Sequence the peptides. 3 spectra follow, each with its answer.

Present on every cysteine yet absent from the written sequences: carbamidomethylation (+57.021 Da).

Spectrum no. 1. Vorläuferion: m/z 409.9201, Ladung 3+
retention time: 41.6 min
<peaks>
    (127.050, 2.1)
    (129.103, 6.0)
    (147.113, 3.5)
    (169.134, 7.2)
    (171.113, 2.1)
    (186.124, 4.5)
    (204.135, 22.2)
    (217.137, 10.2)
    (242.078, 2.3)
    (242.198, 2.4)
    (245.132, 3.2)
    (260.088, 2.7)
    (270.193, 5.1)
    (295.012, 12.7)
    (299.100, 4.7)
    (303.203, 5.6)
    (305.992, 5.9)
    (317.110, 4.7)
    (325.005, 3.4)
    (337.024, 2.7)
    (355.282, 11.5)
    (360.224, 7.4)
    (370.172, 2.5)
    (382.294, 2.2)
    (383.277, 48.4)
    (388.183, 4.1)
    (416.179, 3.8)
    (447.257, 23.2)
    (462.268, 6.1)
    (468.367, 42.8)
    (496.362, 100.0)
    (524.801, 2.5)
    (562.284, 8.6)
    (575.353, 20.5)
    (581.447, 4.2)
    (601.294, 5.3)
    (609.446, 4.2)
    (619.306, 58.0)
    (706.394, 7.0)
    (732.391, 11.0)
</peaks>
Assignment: RLLLIGDSGVGK, probability 0.99
Formula: C54H98N16O16; Monoisotopic mass: 1226.7347 Da; Observed mass: 1226.738 Da; Residues whose order the peaks leave open: R1-L2
Peaks accounted for: y1-H2O (129.103); y1 (147.113); int. IG (171.113); y2-H2O (186.124); y2 (204.135); int. GDS-H2O (242.078); a2 (242.198); int. GDS (260.088); b2 (270.193); y3 (303.203); int. GDSG (317.110); a3 (355.282); y4 (360.224); b3 (383.277); y5 (447.257); a4 (468.367); b4 (496.362); y6 (562.284); a5 (581.447); y7-H2O (601.294); b5 (609.446); y7 (619.306); y8 (732.391)

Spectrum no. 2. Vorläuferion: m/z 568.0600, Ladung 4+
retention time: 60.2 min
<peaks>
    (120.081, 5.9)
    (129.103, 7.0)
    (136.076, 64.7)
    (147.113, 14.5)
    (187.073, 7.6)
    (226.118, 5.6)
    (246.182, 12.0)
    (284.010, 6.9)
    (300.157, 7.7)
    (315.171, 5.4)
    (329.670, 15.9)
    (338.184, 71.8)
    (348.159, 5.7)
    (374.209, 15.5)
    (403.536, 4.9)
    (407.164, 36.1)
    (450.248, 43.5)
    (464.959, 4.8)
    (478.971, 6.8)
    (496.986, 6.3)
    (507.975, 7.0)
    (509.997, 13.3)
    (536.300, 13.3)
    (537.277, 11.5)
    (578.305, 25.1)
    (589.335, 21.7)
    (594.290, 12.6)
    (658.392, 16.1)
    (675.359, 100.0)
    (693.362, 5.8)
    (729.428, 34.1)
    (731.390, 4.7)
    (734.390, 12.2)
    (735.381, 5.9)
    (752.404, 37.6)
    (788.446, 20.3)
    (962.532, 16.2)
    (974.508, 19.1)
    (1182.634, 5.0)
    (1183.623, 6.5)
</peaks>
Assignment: KSPYLYPLYGLGELPQGFAR, probability 0.90
Formula: C109H161N25O28; Monoisotopic mass: 2268.1943 Da; Observed mass: 2268.211 Da; Residues whose order the peaks leave open: K1-L5, P7-L8, Y9-G10, G12-E13, G17-R20
Peaks accounted for: Imm-F (120.081); Imm-Y (136.076); int. GE (187.073); int. PQ (226.118); int. LGE (300.157); y6-NH3^2 (329.670); y6^2 (338.184); int. SPY (348.159); int. PYL (374.209); y4 (450.248); y5 (578.305); b5 (589.335); y6 (675.359); b6-H2O (734.390); b6-NH3 (735.381); b6 (752.404); y7 (788.446); b8 (962.532); y9 (974.508); b10 (1182.634)

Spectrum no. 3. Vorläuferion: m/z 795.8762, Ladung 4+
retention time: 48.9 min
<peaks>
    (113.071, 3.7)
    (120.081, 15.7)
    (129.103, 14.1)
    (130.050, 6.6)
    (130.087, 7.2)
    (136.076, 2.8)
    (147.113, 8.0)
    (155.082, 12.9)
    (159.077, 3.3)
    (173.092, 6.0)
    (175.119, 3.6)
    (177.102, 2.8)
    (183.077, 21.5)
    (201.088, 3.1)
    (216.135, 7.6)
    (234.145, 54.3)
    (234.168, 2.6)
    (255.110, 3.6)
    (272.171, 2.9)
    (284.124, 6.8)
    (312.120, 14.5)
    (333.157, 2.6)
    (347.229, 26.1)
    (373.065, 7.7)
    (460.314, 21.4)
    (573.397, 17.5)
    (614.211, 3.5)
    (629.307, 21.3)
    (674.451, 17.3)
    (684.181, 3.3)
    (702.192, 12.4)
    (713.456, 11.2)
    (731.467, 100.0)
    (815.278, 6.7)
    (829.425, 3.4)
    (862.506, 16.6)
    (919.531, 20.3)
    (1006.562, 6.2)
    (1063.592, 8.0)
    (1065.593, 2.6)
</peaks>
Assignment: (+42.01)-ENCDCLQGFQLTHSLGGGTGSGMGTLLISK, probability 0.90
Formula: C132H214N38O47S3; Monoisotopic mass: 3179.4686 Da; Observed mass: 3179.476 Da; Residues whose order the peaks leave open: E1-T19
Peaks accounted for: Imm-F (120.081); y1-H2O (129.103); y1-NH3 (130.087); y1 (147.113); int. GT (159.077); y2-H2O (216.135); y2 (234.145); int. QGF (333.157); y3 (347.229); y4 (460.314); y5 (573.397); y6 (674.451); y7-H2O (713.456); y7 (731.467); y8 (862.506); y9 (919.531); y10 (1006.562); y11 (1063.592)

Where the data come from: Origin (species): Homo sapiens. Fragment ions were generated by HCD.